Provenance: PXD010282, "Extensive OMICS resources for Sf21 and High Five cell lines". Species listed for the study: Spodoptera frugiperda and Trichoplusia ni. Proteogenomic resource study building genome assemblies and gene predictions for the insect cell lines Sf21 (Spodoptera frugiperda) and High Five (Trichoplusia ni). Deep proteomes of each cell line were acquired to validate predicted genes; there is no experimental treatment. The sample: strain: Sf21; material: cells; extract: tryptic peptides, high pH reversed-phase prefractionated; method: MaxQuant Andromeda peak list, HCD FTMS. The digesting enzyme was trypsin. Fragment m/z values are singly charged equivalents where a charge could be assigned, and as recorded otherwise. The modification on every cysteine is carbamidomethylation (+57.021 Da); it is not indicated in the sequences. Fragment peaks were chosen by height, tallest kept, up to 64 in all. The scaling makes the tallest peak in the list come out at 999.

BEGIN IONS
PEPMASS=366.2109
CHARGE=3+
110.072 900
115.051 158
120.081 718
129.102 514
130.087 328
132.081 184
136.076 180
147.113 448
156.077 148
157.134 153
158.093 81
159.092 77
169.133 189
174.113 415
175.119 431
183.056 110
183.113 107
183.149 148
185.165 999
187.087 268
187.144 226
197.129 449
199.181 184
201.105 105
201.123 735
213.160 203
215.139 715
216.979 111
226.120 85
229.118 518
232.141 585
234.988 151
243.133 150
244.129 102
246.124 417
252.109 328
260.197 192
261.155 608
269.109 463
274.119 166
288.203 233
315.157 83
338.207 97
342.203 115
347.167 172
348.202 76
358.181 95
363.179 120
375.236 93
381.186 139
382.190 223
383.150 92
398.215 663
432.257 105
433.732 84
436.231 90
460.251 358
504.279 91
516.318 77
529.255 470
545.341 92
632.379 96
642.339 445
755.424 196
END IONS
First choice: LVELLMHNK
P(correct): 99%
Close rivals: n/a
Modified residues: none
Error: -0.2 ppm
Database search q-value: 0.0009
Measured neutral mass: 1095.611 Da
Stretches of unproven order: L1-V2
Labelled peaks: imm H (110.072), y(1)-H2O (129.102), y(1)-NH3 (130.087), y(1) (147.113), a(2) (185.165), b(2) (213.160), y(2)-NH3 (244.129), y(2) (261.155), b(3) (342.203), y(3)-NH3 (381.186), internal LMH (382.190), internal MHN (383.150), y(3) (398.215), y(7)-H2O++ (433.732), y(4) (529.255), y(5) (642.339), y(6) (755.424)